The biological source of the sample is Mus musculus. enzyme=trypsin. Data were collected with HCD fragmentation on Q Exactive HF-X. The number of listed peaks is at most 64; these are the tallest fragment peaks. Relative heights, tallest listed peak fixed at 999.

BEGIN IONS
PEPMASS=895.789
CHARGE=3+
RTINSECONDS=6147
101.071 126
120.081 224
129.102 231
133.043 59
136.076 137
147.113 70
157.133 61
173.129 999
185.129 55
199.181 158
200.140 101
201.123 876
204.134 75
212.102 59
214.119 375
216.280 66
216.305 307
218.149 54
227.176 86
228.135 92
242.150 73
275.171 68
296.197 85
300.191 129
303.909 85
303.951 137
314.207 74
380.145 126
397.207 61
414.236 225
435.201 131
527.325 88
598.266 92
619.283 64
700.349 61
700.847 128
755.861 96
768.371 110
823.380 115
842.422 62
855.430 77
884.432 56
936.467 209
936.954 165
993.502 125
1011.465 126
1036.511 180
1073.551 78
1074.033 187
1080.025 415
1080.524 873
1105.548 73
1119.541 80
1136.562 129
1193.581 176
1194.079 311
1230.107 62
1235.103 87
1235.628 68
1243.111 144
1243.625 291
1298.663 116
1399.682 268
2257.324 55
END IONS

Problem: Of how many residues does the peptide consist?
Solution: It has 24 residues.

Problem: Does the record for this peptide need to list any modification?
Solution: Yes. What should be reported: carbamidomethylation on C9 and carbamidomethylation on C21.

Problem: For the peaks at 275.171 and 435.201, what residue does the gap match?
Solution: Here the gap is 160.030, a match for cysteine (C) with carbamidomethylation with its residue mass of 160.031.

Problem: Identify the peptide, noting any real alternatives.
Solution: TVVNISSLC(+57.02)ALQPYKGWGLYC(+57.02)AGK
P(correct): 0.99

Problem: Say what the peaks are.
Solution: imm Q (101.07), y1-H2O+ (129.10), imm C(cam) (133.04), imm Y (136.08), y1+ (147.11), internal-AL-CO (157.13), a2+ (173.13), internal-AL (185.13), internal-NI-CO (200.14), b2+ (201.12), y2+ (204.13), internal-VN (214.12), internal-NI (228.14), internal-LQ (242.15), y3+ (275.17), b3+ (300.19), b4-NH3+ (397.21), b4+ (414.24), y4+ (435.20), b5+ (527.33), y5+ (598.27), y12++ (700.35), y13-NH3++ (755.86), y7+ (768.37), y9+ (1011.47), y18++ (1036.51), y19++ (1080.03), y19++ iso1 (1080.52), y20++ (1136.56), y21++ (1193.58), y21++ iso1 (1194.08), y22++ (1243.11), y12+ (1399.68)

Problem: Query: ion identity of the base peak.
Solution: The ion observed at m/z 173.129 is a2+. It represents the first 2 residues (TV), charge 1+, minus CO.